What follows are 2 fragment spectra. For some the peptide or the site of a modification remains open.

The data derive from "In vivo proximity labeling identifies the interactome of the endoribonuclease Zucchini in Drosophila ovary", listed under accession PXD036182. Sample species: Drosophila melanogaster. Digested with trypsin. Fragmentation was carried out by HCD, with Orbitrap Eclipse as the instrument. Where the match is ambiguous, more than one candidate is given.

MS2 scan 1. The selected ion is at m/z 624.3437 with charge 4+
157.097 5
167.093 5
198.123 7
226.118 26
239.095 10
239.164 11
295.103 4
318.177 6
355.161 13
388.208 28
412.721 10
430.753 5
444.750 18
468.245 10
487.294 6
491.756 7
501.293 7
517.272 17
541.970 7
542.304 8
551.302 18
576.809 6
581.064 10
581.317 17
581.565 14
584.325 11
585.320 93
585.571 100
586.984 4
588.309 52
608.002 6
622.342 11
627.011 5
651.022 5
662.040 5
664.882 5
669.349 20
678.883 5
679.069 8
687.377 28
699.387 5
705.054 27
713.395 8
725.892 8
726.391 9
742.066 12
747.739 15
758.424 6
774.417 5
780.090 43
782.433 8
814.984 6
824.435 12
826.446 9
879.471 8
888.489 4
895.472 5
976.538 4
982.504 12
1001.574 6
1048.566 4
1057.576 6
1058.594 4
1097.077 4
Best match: GVPQEIIH[Carbamidomethyl]LIGQGISAHVAGAAGNK
Confidence: leaning
Close rivals: -
Peak assignments: 157.097 (b2), 318.177 (y3), 355.161 (internal PQE), 412.721 (y9++), 468.245 (internal PQEI), 491.756 (y11++), 517.272 (y6), 576.809 (y13++), 585.320 (y23++++), 585.571 (y23++++ M+1), 588.309 (y7), 662.040 (y20+++), 669.349 (y15++), 687.377 (y8), 705.054 (y21+++), 725.892 (y16++), 726.391 (b22+++), 747.739 (y22+++), 780.090 (y23+++), 782.433 (y17++), 824.435 (y9), 879.471 (y18++), 895.472 (y10), 982.504 (y11), 1048.566 (y21-NH3++)

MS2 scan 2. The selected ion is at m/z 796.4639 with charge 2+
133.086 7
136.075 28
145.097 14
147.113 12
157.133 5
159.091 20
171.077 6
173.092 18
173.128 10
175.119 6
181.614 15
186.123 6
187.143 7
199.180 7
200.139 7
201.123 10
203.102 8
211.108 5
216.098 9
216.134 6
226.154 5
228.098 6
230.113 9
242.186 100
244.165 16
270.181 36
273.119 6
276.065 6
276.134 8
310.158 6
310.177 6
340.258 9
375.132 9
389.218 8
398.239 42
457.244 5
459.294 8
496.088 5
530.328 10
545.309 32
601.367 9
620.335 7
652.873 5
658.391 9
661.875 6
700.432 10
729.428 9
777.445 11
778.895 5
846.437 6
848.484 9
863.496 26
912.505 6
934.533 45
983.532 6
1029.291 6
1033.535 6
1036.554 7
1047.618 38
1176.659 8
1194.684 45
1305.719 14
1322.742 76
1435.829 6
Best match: [Carbamidomethyl]-VIQFLAYVAASKPK
Confidence: leaning
Close rivals: -
Peak assignments: 136.075 (imm Y), 147.113 (y1), 216.134 (internal SK), 226.154 (y2-H2O), 230.113 (internal AAS), 242.186 (a2), 244.165 (y2), 270.181 (b2), 276.134 (internal QF), 389.218 (internal IQF), 398.239 (b3), 459.294 (y4), 530.328 (y5), 545.309 (b4), 601.367 (y6), 652.873 (y12-H2O++), 658.391 (b5), 661.875 (y12++), 700.432 (y7), 729.428 (b6), 863.496 (y8), 934.533 (y9), 1047.618 (y10), 1194.684 (y11), 1305.719 (y12-NH3), 1322.742 (y12), 1435.829 (y13)